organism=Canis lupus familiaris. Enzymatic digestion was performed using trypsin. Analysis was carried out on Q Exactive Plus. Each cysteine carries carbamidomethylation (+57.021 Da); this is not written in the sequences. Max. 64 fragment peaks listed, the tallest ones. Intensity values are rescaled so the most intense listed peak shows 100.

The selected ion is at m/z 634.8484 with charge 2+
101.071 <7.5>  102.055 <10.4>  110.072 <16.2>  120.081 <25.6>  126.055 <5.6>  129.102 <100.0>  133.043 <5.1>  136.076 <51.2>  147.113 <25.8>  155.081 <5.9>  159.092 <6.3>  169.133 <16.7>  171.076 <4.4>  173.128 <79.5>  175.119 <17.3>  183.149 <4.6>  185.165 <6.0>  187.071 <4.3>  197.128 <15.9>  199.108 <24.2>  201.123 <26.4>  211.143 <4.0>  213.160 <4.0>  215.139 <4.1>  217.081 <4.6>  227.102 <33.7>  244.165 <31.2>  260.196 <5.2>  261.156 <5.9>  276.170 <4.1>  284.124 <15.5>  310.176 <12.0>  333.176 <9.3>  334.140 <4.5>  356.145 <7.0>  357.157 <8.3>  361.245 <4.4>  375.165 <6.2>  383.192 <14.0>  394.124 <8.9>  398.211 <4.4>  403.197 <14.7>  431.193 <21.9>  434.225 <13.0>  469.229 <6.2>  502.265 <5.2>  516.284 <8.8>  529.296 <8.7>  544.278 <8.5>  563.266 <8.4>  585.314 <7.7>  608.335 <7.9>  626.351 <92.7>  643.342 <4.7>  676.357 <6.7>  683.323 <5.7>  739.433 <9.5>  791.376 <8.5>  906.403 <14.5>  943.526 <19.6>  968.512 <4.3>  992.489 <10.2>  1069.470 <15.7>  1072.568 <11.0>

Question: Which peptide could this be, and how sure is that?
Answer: VPEGFIPPSTPK
ID confidence: 0.99

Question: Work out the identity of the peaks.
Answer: Imm-E 102.055, Imm-F 120.081, y1-H2O+ 129.102, y1+ 147.113, a2+ 169.133, b2+ 197.128, y2+ 244.165, PEG internal 284.124, EGF internal 334.140, b4+ 383.192, PEGF internal 431.193, y5+ 529.296, PEGFI internal 544.278, y11++ 585.314, y6-H2O+ 608.335, y6+ 626.351, b6+ 643.342, y7+ 739.433, y9+ 943.526, y10+ 1072.568
Apparently also in the isolation window: SLYDDIETGEK (2+), giving b2+ 201.123, y3+ 333.176, y4+ 434.225, y5+ 563.266, y7+ 791.376, y8+ 906.403, y9+ 1069.470